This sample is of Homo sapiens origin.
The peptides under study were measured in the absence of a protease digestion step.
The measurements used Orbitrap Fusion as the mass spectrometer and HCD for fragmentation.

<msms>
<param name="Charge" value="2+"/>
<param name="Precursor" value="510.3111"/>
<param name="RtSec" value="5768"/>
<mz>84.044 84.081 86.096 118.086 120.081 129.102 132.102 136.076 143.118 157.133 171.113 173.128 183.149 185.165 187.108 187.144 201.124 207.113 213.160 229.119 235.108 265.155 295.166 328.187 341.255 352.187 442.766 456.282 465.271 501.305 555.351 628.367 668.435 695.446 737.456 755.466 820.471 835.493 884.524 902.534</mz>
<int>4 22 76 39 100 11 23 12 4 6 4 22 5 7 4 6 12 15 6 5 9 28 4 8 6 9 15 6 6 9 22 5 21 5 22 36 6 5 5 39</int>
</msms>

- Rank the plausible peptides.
    KVLDVLSFV (near certain)

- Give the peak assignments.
  118.09 -> y1, 265.16 -> y2, 352.19 -> y3, 465.27 -> y4, 341.26 -> b3, 456.28 -> b4, 555.35 -> b5, 668.44 -> b6, 755.47 -> b7, 902.53 -> b8, 737.46 -> b7-18, 884.52 -> b8-18, 442.77 -> b8-18^2+, 501.31 -> precursor-18^2+, 173.13 -> int LS-28, 185.17 -> int VL-28, 201.12 -> int LS, 207.11 -> int SF-28, 213.16 -> int VL, 229.12 -> int LD, 235.11 -> int SF, 328.19 -> int VLD, 84.08 -> imm. K-17, 86.10 -> imm. L/I, 120.08 -> imm. F